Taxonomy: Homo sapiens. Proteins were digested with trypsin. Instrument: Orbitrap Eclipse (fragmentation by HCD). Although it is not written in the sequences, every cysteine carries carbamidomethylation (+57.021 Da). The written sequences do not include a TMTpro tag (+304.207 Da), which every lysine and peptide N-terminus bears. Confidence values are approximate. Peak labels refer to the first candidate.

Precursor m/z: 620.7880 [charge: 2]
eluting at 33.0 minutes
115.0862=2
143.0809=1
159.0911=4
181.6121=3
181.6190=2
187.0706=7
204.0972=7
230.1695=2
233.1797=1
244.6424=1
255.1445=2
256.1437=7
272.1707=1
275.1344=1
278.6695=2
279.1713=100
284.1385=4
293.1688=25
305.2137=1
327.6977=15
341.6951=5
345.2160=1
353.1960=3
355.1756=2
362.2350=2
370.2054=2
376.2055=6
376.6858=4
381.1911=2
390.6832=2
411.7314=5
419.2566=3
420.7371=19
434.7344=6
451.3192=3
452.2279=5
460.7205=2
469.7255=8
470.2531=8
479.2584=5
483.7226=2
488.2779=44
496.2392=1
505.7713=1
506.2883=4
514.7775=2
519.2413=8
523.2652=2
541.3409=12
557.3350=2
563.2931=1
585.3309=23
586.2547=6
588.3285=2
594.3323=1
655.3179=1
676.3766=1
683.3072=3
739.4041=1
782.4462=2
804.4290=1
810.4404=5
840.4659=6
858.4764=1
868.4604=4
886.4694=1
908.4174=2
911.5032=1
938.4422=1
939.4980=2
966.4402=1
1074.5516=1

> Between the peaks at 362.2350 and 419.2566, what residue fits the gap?
The residue mass of glycine (G) is 57.0215, which matches the gap of 57.0216.

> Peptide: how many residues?
Peptide length = 9 residues.

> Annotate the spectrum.
immonium W (159.0911); y2-NH3 (187.0706); y2 (204.0972); y3 (275.1344); whole tag (305.2137); int. PWA (355.1756); b1 (362.2350); int. PPW (381.1911); b2 (419.2566); int. PPWA (452.2279); b3-H3PO4 (488.2779); int. PPWAA (523.2652); b4-H3PO4 (585.3309); b3 (586.2547); y6 (655.3179); b4 (683.3072); b6-H3PO4 (868.4604); a6 (938.4422); b7-H3PO4 (939.4980); b6 (966.4402)

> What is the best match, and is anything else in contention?
GGS[+79.9663]PPWAAN (near certain, 99%)

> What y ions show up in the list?
y2, y3 and y6.

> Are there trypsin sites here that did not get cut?
No missed cleavages.

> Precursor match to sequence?
The theoretical value, m/z 620.7878, yields a relative error of +0.4 ppm.